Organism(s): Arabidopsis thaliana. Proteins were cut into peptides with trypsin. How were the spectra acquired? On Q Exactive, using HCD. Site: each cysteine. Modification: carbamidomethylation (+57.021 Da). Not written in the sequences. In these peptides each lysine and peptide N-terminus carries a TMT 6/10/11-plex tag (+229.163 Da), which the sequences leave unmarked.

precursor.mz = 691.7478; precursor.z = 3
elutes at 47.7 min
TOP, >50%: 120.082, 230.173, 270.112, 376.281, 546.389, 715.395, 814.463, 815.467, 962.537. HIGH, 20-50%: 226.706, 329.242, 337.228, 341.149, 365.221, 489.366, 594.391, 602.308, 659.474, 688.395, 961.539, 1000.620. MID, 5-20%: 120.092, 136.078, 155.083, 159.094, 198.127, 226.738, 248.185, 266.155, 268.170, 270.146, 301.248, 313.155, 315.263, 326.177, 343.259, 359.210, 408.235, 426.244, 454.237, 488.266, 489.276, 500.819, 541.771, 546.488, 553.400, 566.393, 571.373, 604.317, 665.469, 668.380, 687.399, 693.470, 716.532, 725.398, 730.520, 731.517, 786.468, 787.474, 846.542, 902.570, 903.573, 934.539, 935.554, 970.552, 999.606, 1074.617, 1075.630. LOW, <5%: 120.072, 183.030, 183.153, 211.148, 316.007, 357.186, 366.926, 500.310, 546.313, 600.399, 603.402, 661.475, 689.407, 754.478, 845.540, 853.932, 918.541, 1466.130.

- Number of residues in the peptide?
  Its length is 15 residues.

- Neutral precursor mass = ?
  2072.222 Da. Working: subtract the proton mass 1.00728 from the m/z, then multiply by 3.

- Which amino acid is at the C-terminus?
  Lysine, symbol K.

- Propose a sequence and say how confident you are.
  EENLVFLPGDALGLK
Certainty: firm, 99%
Alternatives: none close

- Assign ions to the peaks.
  120.082: immonium F
230.173: cleaved tag
268.170: internal-LPG
270.112: internal-PGD
341.149: internal-PGDA
357.186: internal-ENL
376.281: y(1)+
454.237: internal-PGDAL
488.266: b(2)+
489.276: b(2)+ iso1
489.366: y(2)+
500.310: y(8)++
546.389: y(3)+
602.308: b(3)+
659.474: y(4)+
687.399: a(4)+
715.395: b(4)+
730.520: y(5)+
786.468: a(5)+
814.463: b(5)+
845.540: y(6)+
902.570: y(7)+
961.539: b(6)+
999.606: y(8)+
1074.617: b(7)+